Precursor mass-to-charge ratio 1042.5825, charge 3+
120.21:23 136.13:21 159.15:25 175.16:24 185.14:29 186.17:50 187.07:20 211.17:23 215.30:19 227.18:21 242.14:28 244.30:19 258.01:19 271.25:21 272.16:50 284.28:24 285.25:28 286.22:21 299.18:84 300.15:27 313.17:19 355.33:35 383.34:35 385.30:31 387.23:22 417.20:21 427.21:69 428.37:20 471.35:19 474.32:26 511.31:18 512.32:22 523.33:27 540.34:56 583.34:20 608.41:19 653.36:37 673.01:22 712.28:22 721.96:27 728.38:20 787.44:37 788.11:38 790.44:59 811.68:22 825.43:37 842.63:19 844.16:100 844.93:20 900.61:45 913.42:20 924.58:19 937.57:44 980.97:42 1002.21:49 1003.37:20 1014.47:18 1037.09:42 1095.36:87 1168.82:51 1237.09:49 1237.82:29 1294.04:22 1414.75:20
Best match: NALQLLHFWNSDIPLAQGAATPLLRPLR (high, 99%)
Modified residues: none | Molecular formula: C144H229N41O37 | Theoretical neutral mass: 3124.7298 Da | Precursor mass error: -1.3 ppm | Matched intensity: 54% | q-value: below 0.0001 | Observed mass: 3124.726 Da | Residues whose order the peaks leave open: N1-A2, N10-D12, P14-R25, P26-L27
Fragment matches:
120.21 23 imm. F
136.13 21 n/a
159.15 25 imm. W
175.16 24 y1+
185.14 29 n/a
186.17 50 b2+
187.07 20 n/a
211.17 23 n/a
215.30 19 n/a
227.18 21 n/a
242.14 28 n/a
244.30 19 n/a
258.01 19 n/a
271.25 21 n/a
272.16 50 n/a
284.28 24 n/a
285.25 28 n/a
286.22 21 n/a
299.18 84 b3+
300.15 27 n/a
313.17 19 n/a
355.33 35 n/a
383.34 35 n/a
385.30 31 y3+
387.23 22 n/a
417.20 21 n/a
427.21 69 b4+
428.37 20 b4+ isotope
471.35 19 n/a
474.32 26 n/a
511.31 18 n/a
512.32 22 a5+
523.33 27 b5-NH3+ or y4-H2O+
540.34 56 b5+
583.34 20 n/a
608.41 19 n/a
653.36 37 b6+
673.01 22 n/a
712.28 22 n/a
721.96 27 n/a
728.38 20 n/a
787.44 37 y15++
788.11 38 n/a
790.44 59 b7+
811.68 22 n/a
825.43 37 b14++ or y22+++
842.63 19 n/a
844.16 100 y16++
844.93 20 n/a
900.61 45 y24+++
913.42 20 n/a
924.58 19 n/a
937.57 44 b8+
980.97 42 y26+++
1002.21 49 y19++
1003.37 20 n/a
1014.47 18 n/a
1037.09 42 n/a
1095.36 87 y20++
1168.82 51 y21++
1237.09 49 y22++ or b23++
1237.82 29 n/a
1294.04 22 y23++
1414.75 20 y25++

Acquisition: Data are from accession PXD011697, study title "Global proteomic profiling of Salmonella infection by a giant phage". Conditions of this sample: organism: Salmonella enterica serovar Typhimurium; material: cells; medium: M9CA medium with glucose. Cleavage enzyme: trypsin. Data acquired on Orbitrap Fusion Lumos. Low-resolution MS/MS; allow 0.5 m/z on fragment masses.